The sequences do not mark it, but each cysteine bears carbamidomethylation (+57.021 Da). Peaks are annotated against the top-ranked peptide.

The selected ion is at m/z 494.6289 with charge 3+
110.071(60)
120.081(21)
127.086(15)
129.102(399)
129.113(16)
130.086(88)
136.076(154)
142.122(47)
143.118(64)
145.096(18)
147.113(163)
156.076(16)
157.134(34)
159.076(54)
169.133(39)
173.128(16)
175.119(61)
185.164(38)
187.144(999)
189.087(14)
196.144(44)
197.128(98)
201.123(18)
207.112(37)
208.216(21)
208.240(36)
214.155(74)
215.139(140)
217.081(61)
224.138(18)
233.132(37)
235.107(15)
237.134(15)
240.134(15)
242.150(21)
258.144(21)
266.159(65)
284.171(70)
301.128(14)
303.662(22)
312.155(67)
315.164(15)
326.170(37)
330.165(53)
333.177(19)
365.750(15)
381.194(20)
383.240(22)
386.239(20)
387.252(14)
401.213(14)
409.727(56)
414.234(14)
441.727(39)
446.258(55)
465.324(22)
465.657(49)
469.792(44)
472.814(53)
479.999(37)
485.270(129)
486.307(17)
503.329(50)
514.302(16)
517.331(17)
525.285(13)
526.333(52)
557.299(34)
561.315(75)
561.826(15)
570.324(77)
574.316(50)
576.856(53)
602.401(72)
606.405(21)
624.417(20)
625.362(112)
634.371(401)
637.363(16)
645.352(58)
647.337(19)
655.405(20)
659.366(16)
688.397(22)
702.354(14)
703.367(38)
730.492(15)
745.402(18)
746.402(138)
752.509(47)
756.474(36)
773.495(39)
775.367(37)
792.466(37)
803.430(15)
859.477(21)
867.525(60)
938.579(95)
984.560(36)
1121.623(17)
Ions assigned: H immonium at 110.07, y1-18 at 129.10, y1-17 at 130.09, y1 at 147.11, a2 at 187.14, internal DT-28 at 189.09, b2-18 at 197.13, b2 at 215.14, internal DT at 217.08, internal VH at 237.13, y2-18 at 266.16, y2 at 284.17, b3-18 at 312.16, internal ADK at 315.16, b3 at 330.17, y3 at 383.24, y8^2 at 469.79, b9-17^2 at 485.27, y9-18^2 at 517.33, y9^2 at 526.33, y10^2 at 576.86, y5 at 624.42, y11-18^2 at 625.36, y11^2 at 634.37, y6 at 752.51, y8 at 938.58
Assignment: TIDTIADKKIVHK (confident, 99%)
PTMs: none; Calculated mass: 1480.8613 Da; Explained intensity: 56%; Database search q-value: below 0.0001; Measured neutral mass: 1480.865 Da; Order not shown by the fragments: T1-I2, A6-D7, K9-I10

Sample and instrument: Organism of origin: Burkholderia sp. H5.7(2011). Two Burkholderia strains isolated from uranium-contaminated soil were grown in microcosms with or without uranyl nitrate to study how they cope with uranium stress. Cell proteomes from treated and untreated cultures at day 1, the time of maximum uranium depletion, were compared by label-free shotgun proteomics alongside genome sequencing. For digestion, trypsin was used. Data were collected on Q Exactive.